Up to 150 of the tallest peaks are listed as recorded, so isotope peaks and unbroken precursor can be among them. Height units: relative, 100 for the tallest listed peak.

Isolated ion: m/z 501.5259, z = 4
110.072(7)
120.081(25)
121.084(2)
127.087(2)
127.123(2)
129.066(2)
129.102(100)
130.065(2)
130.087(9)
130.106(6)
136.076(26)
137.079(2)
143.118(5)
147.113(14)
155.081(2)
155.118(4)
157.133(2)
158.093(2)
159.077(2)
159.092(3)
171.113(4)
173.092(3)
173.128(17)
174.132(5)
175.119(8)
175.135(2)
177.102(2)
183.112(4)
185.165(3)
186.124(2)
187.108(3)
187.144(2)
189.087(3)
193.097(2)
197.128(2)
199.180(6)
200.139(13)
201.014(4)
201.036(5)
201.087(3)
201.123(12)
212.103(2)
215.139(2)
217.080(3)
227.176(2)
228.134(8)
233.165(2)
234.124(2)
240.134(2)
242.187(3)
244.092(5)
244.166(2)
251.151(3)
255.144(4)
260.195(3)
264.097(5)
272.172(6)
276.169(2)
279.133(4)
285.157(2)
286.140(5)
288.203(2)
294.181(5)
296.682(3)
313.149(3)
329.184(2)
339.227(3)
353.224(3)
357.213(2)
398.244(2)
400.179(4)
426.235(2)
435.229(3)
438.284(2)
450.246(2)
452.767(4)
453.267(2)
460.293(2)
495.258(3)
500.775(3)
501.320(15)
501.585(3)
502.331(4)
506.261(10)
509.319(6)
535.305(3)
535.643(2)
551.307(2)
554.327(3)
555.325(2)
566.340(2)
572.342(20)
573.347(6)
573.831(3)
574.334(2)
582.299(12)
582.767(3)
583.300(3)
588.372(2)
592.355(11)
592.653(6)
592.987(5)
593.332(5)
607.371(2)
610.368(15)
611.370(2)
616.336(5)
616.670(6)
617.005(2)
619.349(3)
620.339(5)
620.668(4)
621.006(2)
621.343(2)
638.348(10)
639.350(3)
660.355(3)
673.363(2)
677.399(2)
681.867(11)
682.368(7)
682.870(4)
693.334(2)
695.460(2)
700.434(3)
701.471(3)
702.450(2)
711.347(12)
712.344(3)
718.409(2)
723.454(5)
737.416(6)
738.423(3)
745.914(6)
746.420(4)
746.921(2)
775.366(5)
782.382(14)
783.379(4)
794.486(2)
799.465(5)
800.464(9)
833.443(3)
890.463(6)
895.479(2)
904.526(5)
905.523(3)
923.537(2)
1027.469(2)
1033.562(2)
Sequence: [Carbamidomethyl]-VAGDLKSELEGFKPTNLK (45%); else VAGD[Carbamidomethyl]LKSELEGFKPTNLK (25%)
Precursor neutral mass: 2002.074 Da
Fragment annotation, taking the likeliest candidate: 129.102: a1, 120.081: imm(F), 572.342: y5, 147.113: y1, 200.139: a2, 681.867: y12^2+, 638.348: y11^2+, 130.087: y1-NH3, 228.134: b2, 682.368: y12^2+ M+1, 616.670: y17^3+ M+1, 592.653: y16^3+, 130.106: a1 M+1, 745.914: y13^2+, 573.347: y5 M+1, 616.336: y17^3+, 592.987: y16^3+ M+1, 904.526: y8, 244.092: internal AGD, 286.140: internal GDL, 746.420: y13^2+ M+1, 452.767: y8^2+, 682.870: y12^2+ M+2, 400.179: b4, 217.080: internal SE, 313.149: internal PTN, 260.195: y2, 573.831: y10^2+, 700.434: y6, 189.087: internal SE-CO, 554.327: y5-H2O, 495.258: b5-H2O, 242.187: y2-H2O, 905.523: y8 M+1, 535.305: y14^3+, 121.084: imm(F) M+1, 535.643: y14^3+ M+1, 426.235: internal PTNL, 453.267: y8^2+ M+1, 673.363: y12-NH3^2+, 357.213: y3-NH3, 617.005: y17^3+ M+2, 555.325: y5-H2O M+1, 746.921: y13^2+ M+2, 574.334: y10^2+ M+1, 285.157: b3, 129.066: internal AG, 329.184: internal TNL, 276.169: internal FK, 1033.562: y9

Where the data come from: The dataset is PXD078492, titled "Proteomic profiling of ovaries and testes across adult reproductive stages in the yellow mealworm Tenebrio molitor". This one is from Tenebrio molitor. Sample details: material: ovary; time: 1 days post-eclosion. Proteins were subjected to digestion with trypsin. Setup: Q Exactive HF, HCD.